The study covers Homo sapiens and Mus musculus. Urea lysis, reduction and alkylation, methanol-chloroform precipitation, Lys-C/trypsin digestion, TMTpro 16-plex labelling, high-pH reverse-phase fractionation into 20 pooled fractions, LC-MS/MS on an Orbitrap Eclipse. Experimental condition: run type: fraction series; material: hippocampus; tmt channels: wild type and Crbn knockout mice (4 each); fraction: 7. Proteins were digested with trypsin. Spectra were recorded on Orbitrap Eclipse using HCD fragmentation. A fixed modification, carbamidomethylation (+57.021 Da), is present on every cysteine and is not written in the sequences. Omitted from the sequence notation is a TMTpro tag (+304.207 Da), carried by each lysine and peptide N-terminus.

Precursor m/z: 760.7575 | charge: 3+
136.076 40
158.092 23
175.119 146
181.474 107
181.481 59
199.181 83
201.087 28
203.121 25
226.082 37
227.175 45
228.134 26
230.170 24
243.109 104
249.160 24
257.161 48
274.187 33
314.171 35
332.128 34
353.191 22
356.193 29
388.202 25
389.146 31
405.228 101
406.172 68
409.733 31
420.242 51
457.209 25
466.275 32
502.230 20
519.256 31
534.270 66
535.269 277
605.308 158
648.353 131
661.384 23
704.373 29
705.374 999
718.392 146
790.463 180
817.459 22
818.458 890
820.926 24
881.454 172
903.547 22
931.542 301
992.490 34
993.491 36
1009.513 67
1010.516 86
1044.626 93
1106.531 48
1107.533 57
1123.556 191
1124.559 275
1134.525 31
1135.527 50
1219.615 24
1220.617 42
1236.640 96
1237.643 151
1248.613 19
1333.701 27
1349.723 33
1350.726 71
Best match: DDIGIILINQYIAEMVR, 99%
PTMs: only the fixed ones
Monoisotopic mass: 2279.2520 Da
Error: -0.6 ppm
Backbone bonds with an ion: 16 of 16
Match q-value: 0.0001
Observed mass: 2279.251 Da
Stretches of unproven order: none
Peak assignments: 136.076 immonium Y | 158.092 y1-NH3 | 175.119 y1 | 199.181 internal II-CO | 201.087 internal AE | 227.175 internal II | 228.134 internal IN | 243.109 internal NQ | 257.161 y2-NH3 | 274.187 y2 | 314.171 internal IAE | 332.128 internal AEM | 356.193 internal INQ | 388.202 y3-NH3 | 405.228 y3 | 406.172 internal NQY | 420.242 b1 | 519.256 internal INQY | 534.270 y4 | 535.269 b2 | 605.308 y5 | 648.353 b3 | 705.374 b4 | 718.392 y6 | 790.463 a5 | 818.458 b5 | 881.454 y7 | 903.547 a6 | 931.542 b6 | 992.490 y8-NH3 | 993.491 y8-NH3 isotope | 1009.513 y8 | 1044.626 b7 | 1106.531 y9-NH3 | 1107.533 y9-NH3 isotope | 1123.556 y9 | 1219.615 y10-NH3 | 1236.640 y10 | 1349.723 y11